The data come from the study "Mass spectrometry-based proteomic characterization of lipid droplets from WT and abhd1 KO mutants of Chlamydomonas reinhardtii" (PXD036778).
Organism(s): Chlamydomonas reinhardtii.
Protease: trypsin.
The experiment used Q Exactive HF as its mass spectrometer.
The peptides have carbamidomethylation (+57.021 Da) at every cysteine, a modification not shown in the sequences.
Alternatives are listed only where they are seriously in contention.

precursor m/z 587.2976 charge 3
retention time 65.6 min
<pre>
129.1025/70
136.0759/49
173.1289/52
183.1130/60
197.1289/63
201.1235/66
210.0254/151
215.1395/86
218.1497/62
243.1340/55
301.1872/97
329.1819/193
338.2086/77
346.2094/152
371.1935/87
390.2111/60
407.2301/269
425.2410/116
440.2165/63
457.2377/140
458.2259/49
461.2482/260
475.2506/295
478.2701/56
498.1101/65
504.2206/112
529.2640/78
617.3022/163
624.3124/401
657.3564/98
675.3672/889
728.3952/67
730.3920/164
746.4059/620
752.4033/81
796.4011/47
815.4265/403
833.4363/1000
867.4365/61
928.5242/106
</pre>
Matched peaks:
* 136.0759 = Y immonium
* 390.2111 = y3
* 461.2482 = y4
* 504.2206 = b5
* 617.3022 = b6
* 624.3124 = y5
* 730.3920 = b7
* 752.4033 = y6
* 867.4365 = y7
Peptide matches:
- [-17.0265]-QTPGHLIYDKYASQR - 0.99
Modified residues: cyclisation to pyroglutamate on the N-terminus
Elemental formula: C79H118N22O24
Precursor error: +1.2 ppm
Matched intensity: 19%
Backbone bonds with an ion: 8 of 14
From protein: Phosphodiesterase (CHLRE_13g603000v5, A0A2K3D180)
Species: Chlamydomonas reinhardtii
Measured neutral mass: 1758.871 Da
Order not shown by the fragments: Q1-H5, S13-R15